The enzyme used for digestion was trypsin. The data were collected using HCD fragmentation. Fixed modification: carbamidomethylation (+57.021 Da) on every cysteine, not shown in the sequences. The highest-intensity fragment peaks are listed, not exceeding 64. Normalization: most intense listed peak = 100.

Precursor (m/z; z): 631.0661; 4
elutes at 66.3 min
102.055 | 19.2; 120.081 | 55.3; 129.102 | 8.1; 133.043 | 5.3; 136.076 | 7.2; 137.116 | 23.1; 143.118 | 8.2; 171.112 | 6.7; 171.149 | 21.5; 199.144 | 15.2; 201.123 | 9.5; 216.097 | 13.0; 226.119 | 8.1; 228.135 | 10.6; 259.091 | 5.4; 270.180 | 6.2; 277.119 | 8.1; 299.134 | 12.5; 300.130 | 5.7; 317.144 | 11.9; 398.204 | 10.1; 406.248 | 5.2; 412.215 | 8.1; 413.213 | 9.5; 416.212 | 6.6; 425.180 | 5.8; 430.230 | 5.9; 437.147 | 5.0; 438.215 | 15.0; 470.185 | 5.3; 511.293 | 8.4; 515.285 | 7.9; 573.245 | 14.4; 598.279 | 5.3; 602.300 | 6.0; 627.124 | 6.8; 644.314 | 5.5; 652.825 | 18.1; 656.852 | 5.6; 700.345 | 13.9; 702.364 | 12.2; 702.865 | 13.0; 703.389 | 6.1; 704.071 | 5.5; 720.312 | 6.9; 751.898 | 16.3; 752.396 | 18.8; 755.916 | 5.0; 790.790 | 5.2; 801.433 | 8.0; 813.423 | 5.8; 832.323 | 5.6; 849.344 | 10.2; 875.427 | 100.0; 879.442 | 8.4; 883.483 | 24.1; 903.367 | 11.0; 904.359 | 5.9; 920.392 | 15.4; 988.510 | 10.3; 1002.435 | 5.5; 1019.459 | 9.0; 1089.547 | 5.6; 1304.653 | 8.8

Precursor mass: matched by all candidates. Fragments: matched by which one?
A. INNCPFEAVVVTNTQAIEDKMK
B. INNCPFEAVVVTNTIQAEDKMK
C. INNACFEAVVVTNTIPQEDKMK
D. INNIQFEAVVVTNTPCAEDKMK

It's C: INNACFEAVVVTNTIPQEDKMK. The b and y ion matches total 2 for A, 2 for B, 18 for C and 2 for D.

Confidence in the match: firm, 99%
Peak labels:
406.248 → y3
875.427 → y7
438.215 → y7^2
988.510 → y8
1089.547 → y9
602.300 → y10^2
1304.653 → y11
652.825 → y11^2
702.364 → y12^2
751.898 → y13^2
801.433 → y14^2
228.135 → b2
413.213 → b4
573.245 → b5
720.312 → b6
849.344 → b7
920.392 → b8
1019.459 → b9
129.102 → y1-H2O
317.144 → y5-NH3^2
644.314 → y11-NH3^2
832.323 → b7-NH3
903.367 → b8-NH3
1002.435 → b9-NH3
143.118 → internal AV-CO
171.112 → internal AV
171.149 → internal VV-CO
199.144 → internal VV
201.123 → internal VT
216.097 → internal TN
226.119 → internal PQ
270.180 → internal AVV
277.119 → internal FE
300.130 → internal NNA
416.212 → internal VTNT
430.230 → internal TNTI
437.147 → internal CFE
470.185 → internal PQED
598.279 → internal PQEDK
102.055 → imm. E
120.081 → imm. F
133.043 → imm. C(cam)
702.865 → y12^2 iso1
752.396 → y13^2 iso1